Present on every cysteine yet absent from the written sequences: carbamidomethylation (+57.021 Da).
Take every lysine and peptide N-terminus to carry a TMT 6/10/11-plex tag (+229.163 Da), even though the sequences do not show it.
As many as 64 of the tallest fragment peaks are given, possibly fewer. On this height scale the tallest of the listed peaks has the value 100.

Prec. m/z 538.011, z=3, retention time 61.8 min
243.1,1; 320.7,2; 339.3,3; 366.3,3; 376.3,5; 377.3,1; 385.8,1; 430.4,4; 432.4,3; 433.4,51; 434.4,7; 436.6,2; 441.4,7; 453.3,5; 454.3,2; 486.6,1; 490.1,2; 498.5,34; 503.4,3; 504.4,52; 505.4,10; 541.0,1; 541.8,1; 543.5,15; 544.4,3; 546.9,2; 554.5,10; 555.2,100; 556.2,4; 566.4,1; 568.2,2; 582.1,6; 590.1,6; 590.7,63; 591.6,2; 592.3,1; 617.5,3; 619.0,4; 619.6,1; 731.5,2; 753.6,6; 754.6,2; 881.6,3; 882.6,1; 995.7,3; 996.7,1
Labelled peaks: [(376.3, "y1 +K"), (433.4, "y2 +G"), (504.4, "y3 +A"), (617.5, "y4 +L"), (731.5, "y5 +N"), (366.3, "y5²⁺"), (543.5, "b3 +SIL"), (753.6, "b5 +PL"), (881.6, "b6 +Q"), (441.4, "b6²⁺"), (995.7, "b7 +N"), (498.5, "b7²⁺"), (555.2, "b8²⁺ +L"), (590.7, "b9²⁺ +A"), (619.0, "b10²⁺ +G"), (432.4, "b6-H2O²⁺"), (377.3, "y1 iso1"), (434.4, "y2 iso1"), (505.4, "y3 iso1"), (544.4, "b3 iso1"), (754.6, "b5 iso1"), (882.6, "b6 iso1"), (996.7, "b7 iso1")]
First choice: SILPLQNLAGK
Posterior probability: 0.99
Mods: only the fixed ones | Monoisotopic mass: 1611.0125 Da | Intensity explained: 86% | Cleavages seen: 7 of 10 | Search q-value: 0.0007 | Protein match: Integrin alpha-2 domain-containing protein (PECAL_4P08630, A0A8J2X0J0) | Residues: 390-400 | Taxon: Pelagomonas calceolata | Measured neutral mass: 1611.011 Da | Order not fixed by the main ion series: S1-L3, P4-L5

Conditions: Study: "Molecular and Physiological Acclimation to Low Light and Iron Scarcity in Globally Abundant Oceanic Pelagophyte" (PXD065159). This sample is of Pelagomonas calceolata origin. Sample details: strain: CCMP1756; material: cells; medium: Aquil synthetic seawater; mixed conditions: iron replete, deplete and resupply at high and low light, day and night, plus pooled reference; fraction: 3. Protease used: trypsin. Tandem mass spectra were obtained on LTQ Orbitrap Velos by means of CID fragmentation. The fragment scans are low resolution (about ±0.5 m/z).